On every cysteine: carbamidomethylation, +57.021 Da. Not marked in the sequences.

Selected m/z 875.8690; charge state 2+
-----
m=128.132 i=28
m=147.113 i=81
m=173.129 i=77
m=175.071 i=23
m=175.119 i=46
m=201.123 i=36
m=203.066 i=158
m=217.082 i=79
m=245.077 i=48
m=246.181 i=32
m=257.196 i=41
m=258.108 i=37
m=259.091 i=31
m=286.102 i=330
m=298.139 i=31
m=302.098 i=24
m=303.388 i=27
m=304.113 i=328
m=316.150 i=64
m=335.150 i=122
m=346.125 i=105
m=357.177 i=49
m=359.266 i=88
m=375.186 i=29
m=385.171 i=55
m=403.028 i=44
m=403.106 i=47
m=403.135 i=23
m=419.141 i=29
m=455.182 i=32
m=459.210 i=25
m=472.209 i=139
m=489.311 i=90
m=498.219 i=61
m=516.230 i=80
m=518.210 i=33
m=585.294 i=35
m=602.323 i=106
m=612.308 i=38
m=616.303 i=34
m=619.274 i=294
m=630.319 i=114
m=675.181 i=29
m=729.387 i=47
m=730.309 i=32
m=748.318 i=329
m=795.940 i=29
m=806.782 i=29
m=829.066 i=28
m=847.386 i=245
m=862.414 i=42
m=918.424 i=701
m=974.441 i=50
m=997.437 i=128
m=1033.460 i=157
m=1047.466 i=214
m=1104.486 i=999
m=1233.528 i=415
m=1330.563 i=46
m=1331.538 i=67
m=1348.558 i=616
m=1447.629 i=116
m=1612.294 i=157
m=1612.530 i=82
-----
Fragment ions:
175.119 → y1
335.150 → y2
472.209 → y3
619.274 → y4
748.318 → y5
847.386 → y6
918.424 → y7
1047.466 → y8
1104.486 → y9
1233.528 → y10
1348.558 → y11
1447.629 → y12
203.066 → b2
304.113 → b3
518.210 → b5
455.182 → y3-NH3
730.309 → y5-H2O
1331.538 → y11-NH3
286.102 → b3-H2O
385.171 → b4-H2O
175.071 → a2
173.129 → TV-CO internal
201.123 → TV internal
217.082 → DT internal
245.077 → DE internal
258.108 → GEA internal
298.139 → DTV-H2O internal
302.098 → DEG internal
316.150 → DTV internal
357.177 → GEAV internal
Peptide candidates:
  SDTVDEGEAVEFHCR, 99%
Mods: only the fixed ones
Precursor mass error: -1.7 ppm
Matched intensity: 74%
Bonds covered: 13 of 14
Observed mass: 1749.723 Da
Residues the ladder does not order: S1-D2

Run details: The sample under study is from Schistosoma mansoni. Protease used: trypsin. What were the spectra measured on? Q Exactive HF.